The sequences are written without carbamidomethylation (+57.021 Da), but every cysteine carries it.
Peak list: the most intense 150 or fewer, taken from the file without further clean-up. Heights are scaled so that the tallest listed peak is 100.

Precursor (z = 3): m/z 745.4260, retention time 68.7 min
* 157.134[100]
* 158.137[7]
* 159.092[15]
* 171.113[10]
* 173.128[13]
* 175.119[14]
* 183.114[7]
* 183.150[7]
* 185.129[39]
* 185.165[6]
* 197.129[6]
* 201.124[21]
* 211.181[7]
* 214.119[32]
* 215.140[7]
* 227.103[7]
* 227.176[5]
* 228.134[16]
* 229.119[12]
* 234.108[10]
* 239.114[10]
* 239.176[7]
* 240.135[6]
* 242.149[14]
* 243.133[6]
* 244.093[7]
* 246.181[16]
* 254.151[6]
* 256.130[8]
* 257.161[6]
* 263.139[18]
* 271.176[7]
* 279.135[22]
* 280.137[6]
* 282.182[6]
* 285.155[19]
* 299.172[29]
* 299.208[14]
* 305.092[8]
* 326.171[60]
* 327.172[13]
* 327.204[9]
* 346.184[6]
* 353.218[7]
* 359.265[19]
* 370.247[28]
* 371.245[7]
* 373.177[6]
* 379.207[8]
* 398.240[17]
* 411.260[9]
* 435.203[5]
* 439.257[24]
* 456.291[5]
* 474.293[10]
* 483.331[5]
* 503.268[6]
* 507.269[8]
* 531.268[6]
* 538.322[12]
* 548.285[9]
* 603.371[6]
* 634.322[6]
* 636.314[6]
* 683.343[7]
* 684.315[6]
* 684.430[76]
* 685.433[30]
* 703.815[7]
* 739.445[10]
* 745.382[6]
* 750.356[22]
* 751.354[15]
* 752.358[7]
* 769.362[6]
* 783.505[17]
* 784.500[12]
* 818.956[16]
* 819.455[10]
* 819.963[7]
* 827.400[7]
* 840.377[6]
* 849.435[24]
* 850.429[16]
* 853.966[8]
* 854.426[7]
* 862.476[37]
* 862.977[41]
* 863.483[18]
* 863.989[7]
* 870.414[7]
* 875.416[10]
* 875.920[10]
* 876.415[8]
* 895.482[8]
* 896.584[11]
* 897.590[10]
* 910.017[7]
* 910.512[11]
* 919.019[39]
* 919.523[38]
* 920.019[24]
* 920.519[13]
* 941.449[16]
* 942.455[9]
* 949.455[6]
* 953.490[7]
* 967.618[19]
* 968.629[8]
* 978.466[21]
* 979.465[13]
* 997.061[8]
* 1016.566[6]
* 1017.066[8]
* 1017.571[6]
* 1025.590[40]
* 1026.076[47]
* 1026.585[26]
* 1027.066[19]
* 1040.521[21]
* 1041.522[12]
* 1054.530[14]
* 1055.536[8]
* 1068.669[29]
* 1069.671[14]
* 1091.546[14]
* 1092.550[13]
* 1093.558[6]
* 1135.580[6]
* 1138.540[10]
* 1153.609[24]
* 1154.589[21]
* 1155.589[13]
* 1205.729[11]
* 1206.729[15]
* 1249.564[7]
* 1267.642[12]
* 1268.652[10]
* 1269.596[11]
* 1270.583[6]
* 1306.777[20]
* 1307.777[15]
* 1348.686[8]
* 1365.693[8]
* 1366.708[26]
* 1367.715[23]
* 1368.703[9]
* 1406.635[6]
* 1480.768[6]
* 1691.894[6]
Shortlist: {"ALGGVLSCGITHTAIVPLDLVK": "99%"}
Calculated monoisotopic mass: 2233.2504 Da | Error: +2.6 ppm | Explained intensity: 50% | Bond coverage: 16 of 21 | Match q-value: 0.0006 | Precursor neutral mass: 2233.256 Da
Matched peaks:
| m/z | ion |
|---|---|
| 157.134 | a2+ |
| 158.137 | a2+ iso1 |
| 185.129 | b2+ |
| 214.119 | GGV internal |
| 228.134 | LGG internal |
| 242.149 | b3+ |
| 246.181 | y2+ |
| 271.176 | a4+ |
| 299.172 | b4+ |
| 305.092 | SCG internal |
| 326.171 | PLD internal |
| 327.172 | PLD internal iso1 |
| 327.204 | LGGV internal |
| 359.265 | y3+ |
| 370.247 | a5+ |
| 398.240 | b5+ |
| 439.257 | PLDL internal |
| 474.293 | y4+ |
| 538.322 | PLDLV internal |
| 603.371 | y11++ |
| 634.322 | b13++ |
| 684.430 | y6+ |
| 685.433 | y6+ iso1 |
| 783.505 | y7+ |
| 818.956 | y15++ |
| 819.455 | y15++ iso1 |
| 819.963 | y15++ iso2 |
| 853.966 | y16-NH3++ |
| 862.476 | y16++ |
| 862.977 | y16++ iso1 |
| 863.483 | y16++ iso2 |
| 863.989 | y16++ iso3 |
| 896.584 | y8+ |
| 897.590 | y8+ iso1 |
| 910.017 | y17-H2O++ |
| 910.512 | y17-NH3++ |
| 919.019 | y17++ |
| 919.523 | y17++ iso1 |
| 920.019 | y17++ iso2 |
| 920.519 | y17++ iso3 |
| 967.618 | y9+ |
| 968.629 | y9+ iso1 |
| 997.061 | y19++ |
| 1016.566 | y20-H2O++ |
| 1017.066 | y20-H2O++ iso1 |
| 1017.571 | y20-H2O++ iso2 |
| 1068.669 | y10+ |
| 1069.671 | y10+ iso1 |
| 1205.729 | y11+ |
| 1206.729 | y11+ iso1 |
| 1267.642 | b13+ |
| 1268.652 | b13+ iso1 |
| 1306.777 | y12+ |
| 1307.777 | y12+ iso1 |

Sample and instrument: Protein cleavage by trypsin. MS/MS fragmentation: HCD.